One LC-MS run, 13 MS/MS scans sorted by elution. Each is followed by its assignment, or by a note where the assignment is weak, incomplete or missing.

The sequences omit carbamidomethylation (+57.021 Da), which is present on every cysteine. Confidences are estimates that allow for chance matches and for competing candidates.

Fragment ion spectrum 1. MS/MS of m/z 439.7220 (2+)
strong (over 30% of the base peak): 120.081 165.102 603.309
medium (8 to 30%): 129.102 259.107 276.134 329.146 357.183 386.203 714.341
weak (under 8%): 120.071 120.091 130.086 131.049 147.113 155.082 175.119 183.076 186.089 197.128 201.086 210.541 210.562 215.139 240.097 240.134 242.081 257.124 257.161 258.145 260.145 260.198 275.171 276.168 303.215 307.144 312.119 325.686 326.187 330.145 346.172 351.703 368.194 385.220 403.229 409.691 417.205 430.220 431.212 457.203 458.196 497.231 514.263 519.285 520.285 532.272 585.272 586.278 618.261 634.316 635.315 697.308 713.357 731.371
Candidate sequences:
1. FQAEQQK [98%]
Matched intensity: 72%
What each peak is:
immonium F: 120.081
y1-H2O: 129.102
y1-NH3: 130.086
y1: 147.113
int. AE-H2O: 183.076
int. AE: 201.086
int. QQ: 257.124
y2-H2O: 257.161
y2-NH3: 258.145
b2-NH3: 259.107
y2: 275.171
b2: 276.134
int. QAE: 329.146
b3-NH3: 330.145
y6-H2O(2+): 357.183
y3-H2O: 385.220
y3-NH3: 386.203
y3: 403.229
p-NH3(2+): 431.212
int. QAEQ: 457.203
y4-H2O: 514.263
y4: 532.272
y5-NH3: 586.278
y5: 603.309
y6-H2O: 713.357
y6-NH3: 714.341
y6: 731.371

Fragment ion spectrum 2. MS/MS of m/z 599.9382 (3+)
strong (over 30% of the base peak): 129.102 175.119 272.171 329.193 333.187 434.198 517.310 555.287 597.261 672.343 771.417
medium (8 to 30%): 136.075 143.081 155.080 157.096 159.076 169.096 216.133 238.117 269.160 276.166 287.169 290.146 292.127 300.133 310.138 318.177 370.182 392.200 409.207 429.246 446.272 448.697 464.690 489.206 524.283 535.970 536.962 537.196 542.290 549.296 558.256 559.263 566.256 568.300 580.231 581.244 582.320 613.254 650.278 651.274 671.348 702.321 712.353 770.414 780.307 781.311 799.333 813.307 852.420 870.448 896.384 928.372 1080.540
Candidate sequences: no confident match

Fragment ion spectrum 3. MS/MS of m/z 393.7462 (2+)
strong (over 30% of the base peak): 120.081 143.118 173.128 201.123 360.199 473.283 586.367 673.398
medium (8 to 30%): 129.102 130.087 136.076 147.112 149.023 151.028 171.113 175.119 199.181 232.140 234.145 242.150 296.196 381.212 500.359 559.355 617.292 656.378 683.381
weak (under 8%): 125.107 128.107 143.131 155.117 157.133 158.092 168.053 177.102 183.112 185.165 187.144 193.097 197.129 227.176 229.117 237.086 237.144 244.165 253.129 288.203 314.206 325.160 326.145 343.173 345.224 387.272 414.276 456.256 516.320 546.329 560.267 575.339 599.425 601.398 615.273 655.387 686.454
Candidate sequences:
1. LSIQGLR [95%]
Matched intensity: 56%; Protein: (thale cress) hypothetical protein (AT9943_LOCUS3160, A0A7G2DYX3)
What each peak is:
int. GL-CO: 143.118
y1-NH3: 158.092
int. GL: 171.113
a2: 173.128
y1: 175.119
b2-H2O: 183.112
b2: 201.123
y4(2+): 237.144
int. IQ: 242.150
y2: 288.203
b3-H2O: 296.196
b3: 314.206
y3: 345.224
y4-NH3: 456.256
y4: 473.283
y5: 586.367
y6-H2O: 655.387
y6-NH3: 656.378
y6: 673.398

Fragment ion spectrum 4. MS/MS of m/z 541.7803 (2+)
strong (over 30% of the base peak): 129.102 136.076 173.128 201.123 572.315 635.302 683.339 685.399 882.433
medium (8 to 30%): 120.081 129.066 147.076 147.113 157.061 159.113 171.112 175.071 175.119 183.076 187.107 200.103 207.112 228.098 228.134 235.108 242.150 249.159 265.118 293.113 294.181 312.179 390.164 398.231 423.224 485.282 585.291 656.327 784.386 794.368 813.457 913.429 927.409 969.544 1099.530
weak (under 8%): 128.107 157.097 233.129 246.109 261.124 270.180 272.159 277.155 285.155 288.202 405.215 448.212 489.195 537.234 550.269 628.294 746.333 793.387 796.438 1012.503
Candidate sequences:
1. SIAQPYEFK [90%]
Matched intensity: 42%
What each peak is:
immonium F: 120.081
y1-H2O: 129.102
immonium Y: 136.076
y1: 147.113
a2: 173.128
b2: 201.123
b3: 272.159
y2-NH3: 277.155
y2: 294.181
int. PYE: 390.164
y3-H2O: 405.215
y3: 423.224
int. PYEF: 537.234
y5: 683.339
y6-H2O: 793.387
y6-NH3: 794.368
y7: 882.433
Probably mixed in: SSAYLSVEQACIHR (3+, m/z 540.93): b2 175.071, y1 175.119, b3 246.109, y2 312.179, y4 585.291, y5 656.327, y6 784.386, y7 913.429, y8 1012.503, y9 1099.530

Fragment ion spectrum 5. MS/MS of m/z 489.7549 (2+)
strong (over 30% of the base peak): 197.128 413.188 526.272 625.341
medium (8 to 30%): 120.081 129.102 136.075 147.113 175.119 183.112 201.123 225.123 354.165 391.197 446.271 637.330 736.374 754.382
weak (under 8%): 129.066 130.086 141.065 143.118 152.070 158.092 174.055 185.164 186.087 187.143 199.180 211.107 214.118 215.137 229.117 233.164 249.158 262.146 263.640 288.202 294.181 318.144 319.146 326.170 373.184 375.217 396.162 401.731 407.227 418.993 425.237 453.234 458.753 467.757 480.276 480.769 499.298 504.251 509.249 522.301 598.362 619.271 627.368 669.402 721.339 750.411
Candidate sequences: unassigned

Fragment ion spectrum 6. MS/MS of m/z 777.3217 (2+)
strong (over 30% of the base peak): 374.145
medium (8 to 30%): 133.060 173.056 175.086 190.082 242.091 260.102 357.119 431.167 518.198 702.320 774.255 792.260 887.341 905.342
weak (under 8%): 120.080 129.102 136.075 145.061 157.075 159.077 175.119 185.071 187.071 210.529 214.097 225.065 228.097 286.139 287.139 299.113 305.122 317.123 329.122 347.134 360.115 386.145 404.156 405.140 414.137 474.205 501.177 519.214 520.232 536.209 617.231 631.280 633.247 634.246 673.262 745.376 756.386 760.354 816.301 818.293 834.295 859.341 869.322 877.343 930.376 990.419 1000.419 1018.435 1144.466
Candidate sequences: none found

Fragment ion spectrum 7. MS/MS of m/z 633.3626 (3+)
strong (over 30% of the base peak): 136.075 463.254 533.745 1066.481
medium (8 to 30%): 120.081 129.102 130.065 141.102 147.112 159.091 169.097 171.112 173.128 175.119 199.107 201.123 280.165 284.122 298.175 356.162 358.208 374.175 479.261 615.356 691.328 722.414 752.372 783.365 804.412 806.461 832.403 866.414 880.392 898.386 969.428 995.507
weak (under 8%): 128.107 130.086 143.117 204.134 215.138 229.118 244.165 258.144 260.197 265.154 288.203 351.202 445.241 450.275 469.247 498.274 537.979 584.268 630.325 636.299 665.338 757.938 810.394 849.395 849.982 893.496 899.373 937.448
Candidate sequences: none found

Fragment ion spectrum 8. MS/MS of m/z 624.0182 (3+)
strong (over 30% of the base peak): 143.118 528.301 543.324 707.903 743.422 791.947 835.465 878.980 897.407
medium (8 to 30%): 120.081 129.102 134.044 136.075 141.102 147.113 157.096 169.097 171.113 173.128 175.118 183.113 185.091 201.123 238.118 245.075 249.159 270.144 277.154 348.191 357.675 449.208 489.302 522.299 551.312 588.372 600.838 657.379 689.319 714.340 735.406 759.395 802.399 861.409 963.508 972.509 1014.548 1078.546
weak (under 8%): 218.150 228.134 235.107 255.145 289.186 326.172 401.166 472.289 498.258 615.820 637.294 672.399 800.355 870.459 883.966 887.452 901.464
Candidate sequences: no peptide assigned
Some peaks fit a peptide that may have been co-isolated: GIDDIM(ox)VSLAAK (2+, m/z 624.83): y1 147.113, b2 171.113, y2 218.150, y3 289.186, b4 401.166, y5 489.302, y6 588.372, y7 735.406, y10 1078.546

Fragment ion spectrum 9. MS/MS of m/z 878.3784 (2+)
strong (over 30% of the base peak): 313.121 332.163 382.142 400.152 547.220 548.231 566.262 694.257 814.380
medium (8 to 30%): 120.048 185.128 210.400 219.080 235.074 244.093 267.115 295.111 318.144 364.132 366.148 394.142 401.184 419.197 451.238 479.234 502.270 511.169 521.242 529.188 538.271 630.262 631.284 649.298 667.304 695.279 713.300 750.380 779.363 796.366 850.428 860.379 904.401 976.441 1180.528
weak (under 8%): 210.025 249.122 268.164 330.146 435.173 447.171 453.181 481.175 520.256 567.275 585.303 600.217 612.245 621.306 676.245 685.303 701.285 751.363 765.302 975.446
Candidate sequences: no confident match

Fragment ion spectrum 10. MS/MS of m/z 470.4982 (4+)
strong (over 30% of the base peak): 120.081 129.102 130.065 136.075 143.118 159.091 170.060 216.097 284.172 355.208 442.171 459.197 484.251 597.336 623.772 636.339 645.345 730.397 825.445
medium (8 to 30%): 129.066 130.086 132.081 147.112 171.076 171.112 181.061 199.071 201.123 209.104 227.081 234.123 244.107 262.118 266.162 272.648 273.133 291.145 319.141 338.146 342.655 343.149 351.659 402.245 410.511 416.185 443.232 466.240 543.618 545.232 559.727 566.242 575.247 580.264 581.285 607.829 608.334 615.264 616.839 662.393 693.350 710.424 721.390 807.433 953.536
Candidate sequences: unassigned

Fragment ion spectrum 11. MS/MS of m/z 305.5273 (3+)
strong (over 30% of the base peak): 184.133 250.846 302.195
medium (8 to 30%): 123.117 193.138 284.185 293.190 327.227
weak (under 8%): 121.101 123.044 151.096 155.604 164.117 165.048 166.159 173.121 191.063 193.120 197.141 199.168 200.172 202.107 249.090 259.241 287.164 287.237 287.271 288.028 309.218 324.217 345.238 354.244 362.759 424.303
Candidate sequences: unknown

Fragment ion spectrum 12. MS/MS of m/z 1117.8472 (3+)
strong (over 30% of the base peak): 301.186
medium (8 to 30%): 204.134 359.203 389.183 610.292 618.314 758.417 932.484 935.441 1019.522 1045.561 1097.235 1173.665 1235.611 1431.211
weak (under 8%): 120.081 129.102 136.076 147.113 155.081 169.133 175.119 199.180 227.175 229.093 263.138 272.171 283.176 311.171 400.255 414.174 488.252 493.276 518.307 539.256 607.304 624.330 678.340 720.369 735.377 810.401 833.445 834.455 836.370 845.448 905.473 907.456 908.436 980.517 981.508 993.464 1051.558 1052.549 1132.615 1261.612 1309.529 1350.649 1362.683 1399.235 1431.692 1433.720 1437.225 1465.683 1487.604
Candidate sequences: unidentified

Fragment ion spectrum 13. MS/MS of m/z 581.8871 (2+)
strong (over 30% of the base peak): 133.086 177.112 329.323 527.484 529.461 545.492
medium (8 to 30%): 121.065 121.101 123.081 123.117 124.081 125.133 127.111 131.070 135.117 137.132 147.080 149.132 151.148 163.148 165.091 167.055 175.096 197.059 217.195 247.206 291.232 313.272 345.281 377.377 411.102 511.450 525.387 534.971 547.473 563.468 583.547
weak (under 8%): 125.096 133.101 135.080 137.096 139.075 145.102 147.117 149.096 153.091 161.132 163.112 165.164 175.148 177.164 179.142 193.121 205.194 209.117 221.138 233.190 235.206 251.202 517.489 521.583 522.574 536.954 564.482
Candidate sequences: none found

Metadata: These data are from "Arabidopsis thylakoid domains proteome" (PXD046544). The sample analysed here came from Arabidopsis thaliana. Thylakoids from rosettes solubilised with digitonin, fractions pelleted by differential centrifugation; short SDS-PAGE, in-gel trypsin digestion; C18 nanoLC 60 min gradient, Q Exactive HF data-dependent MS/MS, iRT peptides spiked. Conditions of this sample: strain: Col-0; genotype: wild type; material: thylakoid grana fraction. Proteins were proteolysed with trypsin. Peptide fragmentation: HCD.